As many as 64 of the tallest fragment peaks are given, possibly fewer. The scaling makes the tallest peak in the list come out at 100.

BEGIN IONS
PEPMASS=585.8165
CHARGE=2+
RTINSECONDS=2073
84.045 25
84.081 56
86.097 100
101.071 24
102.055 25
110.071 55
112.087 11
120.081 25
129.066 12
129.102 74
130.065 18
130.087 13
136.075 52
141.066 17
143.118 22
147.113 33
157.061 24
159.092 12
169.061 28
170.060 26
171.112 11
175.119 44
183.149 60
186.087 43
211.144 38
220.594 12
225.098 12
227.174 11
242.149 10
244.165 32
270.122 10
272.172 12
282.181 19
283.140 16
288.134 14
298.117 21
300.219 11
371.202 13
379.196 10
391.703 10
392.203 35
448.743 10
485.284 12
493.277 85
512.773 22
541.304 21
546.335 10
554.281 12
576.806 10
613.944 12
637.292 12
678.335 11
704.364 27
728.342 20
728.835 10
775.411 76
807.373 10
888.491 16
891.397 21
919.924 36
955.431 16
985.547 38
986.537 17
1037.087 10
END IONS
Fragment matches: 147.113 is y(1), 371.202 is y(3), 541.304 is y(5), 704.364 is y(6), 775.411 is y(7), 888.491 is y(8), 985.547 is y(9), 493.277 is y(9)²⁺, 186.087 is b(2), 283.140 is b(3), 129.102 is y(1)-H2O, 130.087 is y(1)-NH3, 169.061 is b(2)-NH3, 379.196 is b(4)-NH3, 576.806 is precursor-H2O²⁺, 143.118 is int. GI-CO, 171.112 is int. GI, 183.149 is int. PL-CO, 211.144 is int. PL, 225.098 is int. SH, 282.181 is int. PLA, 84.081 is immonium K-NH3, 86.097 is immonium L/I, 110.071 is immonium H, 136.075 is immonium Y
Match: ANPLAYGISHK
ID confidence: near certain, 99%
Lower-ranked matches: none found
Modifications: none; Chemical formula: C53H83N15O15; Calculated monoisotopic mass: 1169.6193 Da; Share of listed intensity explained: 58%; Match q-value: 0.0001; Taxon: Homo sapiens; Observed mass: 1169.618 Da; Order taken from the database: A1-N2, G7-I8, S9-H10

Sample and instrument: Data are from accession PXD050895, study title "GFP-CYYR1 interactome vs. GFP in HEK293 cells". Sample species: Homo sapiens. The sample: strain: HEK293; material: cell lysate; extract: GFP-Trap affinity pull-down. The peptides come from proteins digested with trypsin. Fragmentation by HCD; spectra measured on Q Exactive HF-X.